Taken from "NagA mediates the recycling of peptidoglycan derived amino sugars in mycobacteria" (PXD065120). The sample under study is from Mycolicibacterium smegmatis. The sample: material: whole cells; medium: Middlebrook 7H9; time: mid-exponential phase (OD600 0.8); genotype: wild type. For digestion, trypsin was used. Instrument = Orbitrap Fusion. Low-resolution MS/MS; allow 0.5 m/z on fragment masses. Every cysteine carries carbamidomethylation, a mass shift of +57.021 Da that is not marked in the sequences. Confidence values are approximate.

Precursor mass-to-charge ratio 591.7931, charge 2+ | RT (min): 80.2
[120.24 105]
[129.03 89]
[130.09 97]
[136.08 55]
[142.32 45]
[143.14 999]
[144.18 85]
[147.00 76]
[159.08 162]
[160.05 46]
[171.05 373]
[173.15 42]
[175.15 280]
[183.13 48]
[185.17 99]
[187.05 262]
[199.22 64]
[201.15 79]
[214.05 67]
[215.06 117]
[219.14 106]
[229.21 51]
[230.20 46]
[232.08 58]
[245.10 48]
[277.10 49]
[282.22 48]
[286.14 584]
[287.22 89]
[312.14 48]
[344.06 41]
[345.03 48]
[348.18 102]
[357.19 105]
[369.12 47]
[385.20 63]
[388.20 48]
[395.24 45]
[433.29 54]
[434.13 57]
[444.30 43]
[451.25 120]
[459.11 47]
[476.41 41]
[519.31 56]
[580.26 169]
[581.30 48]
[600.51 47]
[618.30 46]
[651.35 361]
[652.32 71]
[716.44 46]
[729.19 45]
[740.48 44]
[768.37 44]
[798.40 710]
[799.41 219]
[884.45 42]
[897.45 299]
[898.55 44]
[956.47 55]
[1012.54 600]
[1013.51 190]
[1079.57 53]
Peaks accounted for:
- 175.15: y1 +R
- 451.25: y3 +FE
- 580.26: y4 +E
- 651.35: y5 +A
- 798.40: y6 +F
- 897.45: y7 +V
- 1012.54: y8 +D
- 171.05: b2 +AV
- 286.14: b3 +D
- 385.20: b4 +V
- 433.29: y3-H2O
- 434.13: y3-NH3
- 143.14: a2
- 357.19: a4
- 120.24: imm F
- 581.30: y4 isotope
- 652.32: y5 isotope
- 799.41: y6 isotope
- 898.55: y7 isotope
- 1013.51: y8 isotope
Call: AVDVFAEFER
Conf.: confident
PTMs: none | Calculated monoisotopic mass: 1181.5717 Da | Mass error: -0.0 ppm | Neutral mass: 1181.572 Da